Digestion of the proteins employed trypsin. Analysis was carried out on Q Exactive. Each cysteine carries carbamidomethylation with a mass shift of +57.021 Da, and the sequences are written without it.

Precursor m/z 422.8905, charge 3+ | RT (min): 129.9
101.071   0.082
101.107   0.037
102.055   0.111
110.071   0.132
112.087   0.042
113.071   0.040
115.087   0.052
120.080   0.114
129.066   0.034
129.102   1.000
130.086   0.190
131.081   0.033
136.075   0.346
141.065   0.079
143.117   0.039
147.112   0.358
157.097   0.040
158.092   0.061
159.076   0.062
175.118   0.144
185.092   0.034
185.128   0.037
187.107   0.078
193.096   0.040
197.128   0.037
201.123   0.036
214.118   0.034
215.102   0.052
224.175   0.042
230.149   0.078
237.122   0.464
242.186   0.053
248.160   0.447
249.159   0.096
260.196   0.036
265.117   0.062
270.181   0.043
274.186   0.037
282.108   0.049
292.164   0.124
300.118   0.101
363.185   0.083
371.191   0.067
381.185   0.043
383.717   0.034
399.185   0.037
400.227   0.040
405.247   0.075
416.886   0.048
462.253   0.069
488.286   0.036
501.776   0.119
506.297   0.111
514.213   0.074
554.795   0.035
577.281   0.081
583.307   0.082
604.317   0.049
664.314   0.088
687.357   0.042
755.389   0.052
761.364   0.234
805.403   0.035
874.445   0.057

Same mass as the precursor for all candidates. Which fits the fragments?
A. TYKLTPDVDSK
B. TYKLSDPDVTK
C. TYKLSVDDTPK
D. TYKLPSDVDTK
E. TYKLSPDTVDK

D = TYKLPSDVDTK.

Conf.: firm
Identified fragments:
- y1-H2O, 129.102
- a2, 237.122
- y2, 248.160
- y1, 147.112
- imm. Y, 136.075
- y7, 761.364
- y1-NH3, 130.086
- YK internal, 292.164
- y9(2+), 501.776
- b4, 506.297
- PSD internal, 300.118
- y6, 664.314
- y3, 363.185
- y10(2+), 583.307
- y5, 577.281
- DV-CO internal, 187.107
- y2-H2O, 230.149
- YKL internal, 405.247
- PSDVD internal, 514.213
- y4, 462.253
- b2, 265.117
- y8, 874.445
- KL internal, 242.186
- DV internal, 215.102
- PSD-H2O internal, 282.108
- prec-H2O(3+), 416.886
- y7(2+), 381.185
- PS-CO internal, 157.097
- PSDV internal, 399.185
- imm. K, 101.107
- b4-H2O, 488.286
- b7, 805.403
- PS internal, 185.092